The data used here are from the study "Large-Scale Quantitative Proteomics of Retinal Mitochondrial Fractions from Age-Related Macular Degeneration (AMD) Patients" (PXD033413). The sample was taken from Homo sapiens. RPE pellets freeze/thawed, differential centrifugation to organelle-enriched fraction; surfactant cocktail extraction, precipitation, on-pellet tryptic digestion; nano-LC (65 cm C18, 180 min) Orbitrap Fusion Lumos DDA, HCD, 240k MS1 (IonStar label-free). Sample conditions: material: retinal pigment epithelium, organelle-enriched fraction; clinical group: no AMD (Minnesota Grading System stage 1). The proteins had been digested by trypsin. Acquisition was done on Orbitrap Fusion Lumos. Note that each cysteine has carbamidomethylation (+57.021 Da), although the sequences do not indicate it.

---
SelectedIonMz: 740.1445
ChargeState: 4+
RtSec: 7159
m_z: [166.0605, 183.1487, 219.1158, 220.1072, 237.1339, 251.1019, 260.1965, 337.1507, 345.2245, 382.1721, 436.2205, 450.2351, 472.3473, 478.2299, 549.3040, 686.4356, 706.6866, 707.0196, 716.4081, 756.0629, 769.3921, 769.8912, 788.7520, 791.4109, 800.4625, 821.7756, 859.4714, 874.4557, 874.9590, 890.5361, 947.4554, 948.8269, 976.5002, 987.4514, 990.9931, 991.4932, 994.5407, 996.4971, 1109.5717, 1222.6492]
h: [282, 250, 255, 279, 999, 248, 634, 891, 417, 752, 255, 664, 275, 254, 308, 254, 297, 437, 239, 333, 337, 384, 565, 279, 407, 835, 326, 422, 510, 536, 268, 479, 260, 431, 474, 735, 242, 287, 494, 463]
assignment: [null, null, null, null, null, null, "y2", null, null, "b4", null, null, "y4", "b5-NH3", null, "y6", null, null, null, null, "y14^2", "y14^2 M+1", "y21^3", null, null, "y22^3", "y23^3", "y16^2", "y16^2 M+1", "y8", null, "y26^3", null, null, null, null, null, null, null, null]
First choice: ID[Dehydrated]GNLVVRPYTPISSDDDKGFVDLVIK [35%]
Observed mass: 2956.549 Da